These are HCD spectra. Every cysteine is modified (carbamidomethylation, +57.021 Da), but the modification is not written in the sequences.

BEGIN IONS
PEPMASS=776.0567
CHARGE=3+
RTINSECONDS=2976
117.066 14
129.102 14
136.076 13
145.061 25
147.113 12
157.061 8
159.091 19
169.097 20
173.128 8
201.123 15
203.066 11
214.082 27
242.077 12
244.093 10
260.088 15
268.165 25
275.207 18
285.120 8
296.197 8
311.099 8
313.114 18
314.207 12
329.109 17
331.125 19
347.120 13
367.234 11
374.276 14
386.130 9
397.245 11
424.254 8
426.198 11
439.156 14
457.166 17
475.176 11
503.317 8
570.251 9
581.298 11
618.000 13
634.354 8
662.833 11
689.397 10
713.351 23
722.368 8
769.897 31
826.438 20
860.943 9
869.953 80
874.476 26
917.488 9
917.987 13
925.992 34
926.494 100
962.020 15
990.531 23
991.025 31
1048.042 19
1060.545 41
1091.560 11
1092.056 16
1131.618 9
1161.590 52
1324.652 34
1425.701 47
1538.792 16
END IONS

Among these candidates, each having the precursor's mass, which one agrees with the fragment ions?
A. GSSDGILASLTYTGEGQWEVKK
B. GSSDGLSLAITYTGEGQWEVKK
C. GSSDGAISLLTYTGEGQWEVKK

Answer: C, GSSDGAISLLTYTGEGQWEVKK. Matched b and y ions by option: 21 for A, 21 for B and 25 for C.

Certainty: 0.99
Annotated peaks: 117.066 = a2, 129.102 = y1-H2O, 136.076 = Y immonium, 145.061 = b2, 147.113 = y1, 159.091 = W immonium, 173.128 = internal-IS-CO, 201.123 = internal-IS, 203.066 = internal-SD, 214.082 = b3-H2O, 242.077 = internal-SDG-H2O, 244.093 = internal-DGA, 260.088 = internal-SDG, 275.207 = y2, 296.197 = internal-ISL-H2O, 314.207 = internal-ISL, 329.109 = b4-H2O, 331.125 = internal-SDGA, 347.120 = b4, 374.276 = y3, 386.130 = b5-H2O, 457.166 = b6-H2O, 475.176 = b6, 503.317 = y4, 570.251 = b7-H2O, 581.298 = y10^2+, 662.833 = y11^2+, 689.397 = y5, 713.351 = y12^2+, 769.897 = y13^2+, 826.438 = y14^2+, 860.943 = y15-H2O^2+, 869.953 = y15^2+, 874.476 = y7, 917.488 = y16-H2O^2+, 917.987 = y16-NH3^2+, 926.494 = y16^2+, 962.020 = y17^2+, 990.531 = y18^2+, 991.025 = y18^2+ 13C, 1048.042 = y19^2+, 1060.545 = y9, 1091.560 = y20^2+, 1092.056 = y20^2+ 13C, 1161.590 = y10, 1324.652 = y11, 1425.701 = y12, 1538.792 = y13